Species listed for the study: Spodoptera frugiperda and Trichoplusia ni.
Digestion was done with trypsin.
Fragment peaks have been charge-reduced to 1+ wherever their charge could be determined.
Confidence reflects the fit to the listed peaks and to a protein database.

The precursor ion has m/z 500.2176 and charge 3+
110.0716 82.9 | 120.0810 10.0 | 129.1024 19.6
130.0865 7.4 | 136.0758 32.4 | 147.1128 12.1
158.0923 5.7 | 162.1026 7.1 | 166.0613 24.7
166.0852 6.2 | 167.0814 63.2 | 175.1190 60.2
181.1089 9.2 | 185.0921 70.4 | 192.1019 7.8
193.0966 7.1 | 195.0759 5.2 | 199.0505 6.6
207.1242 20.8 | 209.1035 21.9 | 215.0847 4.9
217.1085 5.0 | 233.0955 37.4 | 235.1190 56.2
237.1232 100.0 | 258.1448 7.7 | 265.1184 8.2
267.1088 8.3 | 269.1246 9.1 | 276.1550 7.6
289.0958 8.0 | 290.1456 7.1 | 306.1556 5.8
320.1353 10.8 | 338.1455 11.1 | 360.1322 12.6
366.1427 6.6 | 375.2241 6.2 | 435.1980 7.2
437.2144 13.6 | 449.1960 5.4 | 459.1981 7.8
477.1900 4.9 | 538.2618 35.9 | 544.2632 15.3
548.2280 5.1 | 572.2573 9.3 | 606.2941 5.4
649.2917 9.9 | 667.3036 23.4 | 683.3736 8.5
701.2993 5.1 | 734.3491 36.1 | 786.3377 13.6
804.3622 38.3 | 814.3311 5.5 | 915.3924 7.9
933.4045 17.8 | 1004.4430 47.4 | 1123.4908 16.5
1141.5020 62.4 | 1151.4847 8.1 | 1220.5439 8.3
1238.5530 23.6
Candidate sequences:
1. EMPHAEHETFDR - 0.99
Modified residues: none
Precursor error: +0.2 ppm
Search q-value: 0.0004
Fragment matches:
175.1190	y1+
290.1456	y2+
437.2144	y3+
538.2618	y4+
667.3036	y5+
804.3622	y6+
933.4045	y7+
1004.4430	y8+
1141.5020	y9+
1238.5530	y10+
158.0923	y1-NH3+
649.2917	y5-H2O+
915.3924	y7-H2O+
1123.4908	y9-H2O+
1220.5439	y10-H2O+
477.1900	b4-H2O+
548.2280	b5-H2O+
814.3311	b7-H2O+
233.0955	a2+
181.1089	HA-CO internal
207.1242	PH-CO internal
209.1035	HA internal
235.1190	PH internal
267.1088	EH internal
306.1556	PHA internal
320.1353	HAE-H2O internal
338.1455	HAE internal
435.1980	PHAE internal
572.2573	PHAEH internal
701.2993	PHAEHE internal
110.0716	imm. H
120.0810	imm. F